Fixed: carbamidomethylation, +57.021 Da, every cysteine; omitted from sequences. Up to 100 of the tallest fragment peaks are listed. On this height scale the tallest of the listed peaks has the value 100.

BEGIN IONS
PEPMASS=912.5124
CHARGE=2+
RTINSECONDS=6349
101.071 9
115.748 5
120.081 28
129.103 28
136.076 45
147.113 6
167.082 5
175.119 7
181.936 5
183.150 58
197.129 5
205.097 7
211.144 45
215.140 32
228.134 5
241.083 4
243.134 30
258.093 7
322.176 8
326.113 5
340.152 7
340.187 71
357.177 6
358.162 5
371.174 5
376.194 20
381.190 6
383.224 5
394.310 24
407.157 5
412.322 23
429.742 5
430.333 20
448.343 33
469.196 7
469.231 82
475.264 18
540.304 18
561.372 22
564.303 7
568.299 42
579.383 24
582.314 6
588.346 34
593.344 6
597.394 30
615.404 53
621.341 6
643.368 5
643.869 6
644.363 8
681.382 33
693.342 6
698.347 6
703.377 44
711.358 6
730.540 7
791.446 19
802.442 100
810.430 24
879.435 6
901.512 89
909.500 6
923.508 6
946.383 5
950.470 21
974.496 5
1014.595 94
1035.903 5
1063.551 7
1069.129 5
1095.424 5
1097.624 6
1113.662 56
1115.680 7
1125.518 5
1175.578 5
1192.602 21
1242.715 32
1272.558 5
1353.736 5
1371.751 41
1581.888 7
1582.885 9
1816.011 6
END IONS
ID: ELPLEEVLVVDLVNSR, 99%
Chemical formula: C81H138N20O27
From protein: DENN domain-containing protein 2A (DENND2A, Q9ULE3)
Location: 830-845
Protein's organism: Homo sapiens
Neutral mass: 1823.010 Da
Order not shown by the fragments: E1-L2, N14-S15
Ions assigned: 175.119 (y1), 183.150 (int. LP-CO), 211.144 (int. LP), 215.140 (a2), 243.134 (b2), 322.176 (b3-H2O), 340.152 (int. EEV-H2O), 340.187 (b3), 358.162 (int. EEV), 376.194 (y3), 469.231 (int. PLEE), 475.264 (y4), 564.303 (b5-H2O), 568.299 (int. PLEEV), 582.314 (b5), 588.346 (y5), 681.382 (int. PLEEVL), 693.342 (b6-H2O), 703.377 (y6), 711.358 (b6), 791.446 (y14²⁺), 802.442 (y7), 810.430 (b7), 901.512 (y8), 923.508 (b8), 1014.595 (y9), 1113.662 (y10), 1242.715 (y11), 1353.736 (y12-H2O), 1371.751 (y12), 1581.888 (y14), 1582.885 (y14 isotope)

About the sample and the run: Material from Homo sapiens was analysed. Sample conditions: material: kidney tissue; method: LC-MS/MS, Q Exactive HF. Digest: trypsin. Spectra were acquired by HCD fragmentation.